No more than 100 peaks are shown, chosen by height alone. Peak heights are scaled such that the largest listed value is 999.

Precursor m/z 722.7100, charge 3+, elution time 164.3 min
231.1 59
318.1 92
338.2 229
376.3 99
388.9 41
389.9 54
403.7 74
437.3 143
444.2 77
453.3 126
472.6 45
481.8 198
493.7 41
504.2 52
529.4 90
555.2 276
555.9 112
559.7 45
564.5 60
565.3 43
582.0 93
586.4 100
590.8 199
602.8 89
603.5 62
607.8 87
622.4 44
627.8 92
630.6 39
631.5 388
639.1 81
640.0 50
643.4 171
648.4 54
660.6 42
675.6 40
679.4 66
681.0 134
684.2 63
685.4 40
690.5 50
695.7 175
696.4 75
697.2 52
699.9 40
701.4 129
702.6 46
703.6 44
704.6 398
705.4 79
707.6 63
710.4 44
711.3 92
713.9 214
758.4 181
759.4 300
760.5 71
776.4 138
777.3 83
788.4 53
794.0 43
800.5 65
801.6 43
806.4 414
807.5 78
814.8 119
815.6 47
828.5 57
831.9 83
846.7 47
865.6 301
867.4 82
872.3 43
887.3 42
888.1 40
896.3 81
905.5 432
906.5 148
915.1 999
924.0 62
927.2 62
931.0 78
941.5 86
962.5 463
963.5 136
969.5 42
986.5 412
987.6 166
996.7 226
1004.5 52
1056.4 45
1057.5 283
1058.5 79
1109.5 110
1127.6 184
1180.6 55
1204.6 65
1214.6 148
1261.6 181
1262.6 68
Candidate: [+229.1629]-NLEGYVGFAN[-17.0265]LPNQVYR
Estimated confidence: moderate, 75%
Alternatives: n/a
Matched peaks:
m/z 915.1: b(15)++
m/z 962.5: b(7)+
m/z 905.5: b(6)+
m/z 806.4: b(5)+
m/z 986.5: y(8)+
m/z 631.5: y(11)++
m/z 865.6: b(14)++
m/z 1057.5: y(9)+
m/z 555.2: b(8)++
m/z 338.2: y(2)+
m/z 996.7: b(16)++
m/z 590.8: b(9)++
m/z 758.4: y(6)-H2O+
m/z 1261.6: y(11)+
m/z 695.7: b(11)++
m/z 643.4: b(4)+
m/z 987.6: y(8)+ iso1
m/z 906.5: b(6)+ iso1
m/z 437.3: y(3)+
m/z 776.4: y(6)+
m/z 963.5: b(7)+ iso1
m/z 681.0: y(12)++
m/z 1109.5: b(8)+
m/z 586.4: b(3)+
m/z 582.0: b(9)-H2O++
m/z 529.4: y(9)++
m/z 602.8: y(10)++
m/z 777.3: y(6)+ iso1
m/z 1058.5: y(9)+ iso1
m/z 807.5: b(5)+ iso1
m/z 1262.6: y(11)+ iso1
m/z 679.4: y(5)+
m/z 1204.6: y(10)+
m/z 1180.6: b(9)+
m/z 788.4: b(5)-H2O+
m/z 969.5: y(8)-NH3+
m/z 493.7: y(8)++

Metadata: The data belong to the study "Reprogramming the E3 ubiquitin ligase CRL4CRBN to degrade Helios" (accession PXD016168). The biological source of the sample is Homo sapiens. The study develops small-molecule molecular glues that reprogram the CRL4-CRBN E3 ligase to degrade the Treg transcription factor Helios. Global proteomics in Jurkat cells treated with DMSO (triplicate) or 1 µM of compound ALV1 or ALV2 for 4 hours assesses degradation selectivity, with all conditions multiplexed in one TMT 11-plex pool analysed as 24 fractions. The sample: run type: fraction series; strain: Jurkat; material: cells; health: T-cell acute lymphoblastic leukemia cell line; time: 4 hours; tmt channels: vehicle (DMSO) x3, ALV1 1 µM, ALV2 1 µM; fraction: 6. Digestion enzyme: trypsin. The measurements used Orbitrap Fusion Lumos as the mass spectrometer and CID for fragmentation. Fragment masses are of low resolution, good to about 0.5 m/z.